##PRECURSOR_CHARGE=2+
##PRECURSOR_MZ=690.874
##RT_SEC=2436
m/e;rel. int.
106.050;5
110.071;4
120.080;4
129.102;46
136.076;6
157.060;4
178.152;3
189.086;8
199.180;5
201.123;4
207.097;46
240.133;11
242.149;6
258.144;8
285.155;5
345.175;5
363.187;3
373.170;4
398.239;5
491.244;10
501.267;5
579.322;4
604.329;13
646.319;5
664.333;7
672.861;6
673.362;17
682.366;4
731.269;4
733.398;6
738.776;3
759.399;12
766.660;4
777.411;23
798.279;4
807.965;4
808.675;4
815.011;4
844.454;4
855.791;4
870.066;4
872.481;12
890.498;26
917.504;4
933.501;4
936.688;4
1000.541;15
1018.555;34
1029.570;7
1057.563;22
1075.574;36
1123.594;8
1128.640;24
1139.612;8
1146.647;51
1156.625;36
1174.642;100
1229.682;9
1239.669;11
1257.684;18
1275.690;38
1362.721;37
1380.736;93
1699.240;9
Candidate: EKDKYILQGVTS
Match confidence: 0.99
Formula: C61H101N15O21; Monoisotopic mass: 1379.7296 Da; Matched intensity: 72%; Bonds covered: 10 of 11; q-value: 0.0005; Protein: Plasminogen (PLG, P06868); Organism: Bos taurus; Precursor neutral mass: 1379.733 Da; Residues the ladder does not order: E1-K2
Fragment ions: {"106.050": "y1", "136.076": "imm Y", "189.086": "y2-H2O", "201.123": "VT internal", "207.097": "y2", "240.133": "b2-H2O", "242.149": "LQ internal", "258.144": "b2", "285.155": "QGV internal", "345.175": "a3", "363.187": "y4", "373.170": "b3", "398.239": "LQGV internal", "491.244": "y5", "501.267": "b4", "604.329": "y6", "646.319": "b5-H2O", "664.333": "b5", "759.399": "b6-H2O", "777.411": "b6", "872.481": "b7-H2O", "890.498": "b7", "1000.541": "b8-H2O", "1018.555": "b8", "1057.563": "b9-H2O", "1075.574": "b9", "1123.594": "y10", "1146.647": "a10", "1156.625": "b10-H2O", "1174.642": "b10", "1257.684": "b11-H2O", "1275.690": "b11", "1380.736": "parent"}

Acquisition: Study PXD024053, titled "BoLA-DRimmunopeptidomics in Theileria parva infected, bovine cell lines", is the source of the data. Organism of origin: Bos taurus. Digestion protocol: none (no protease).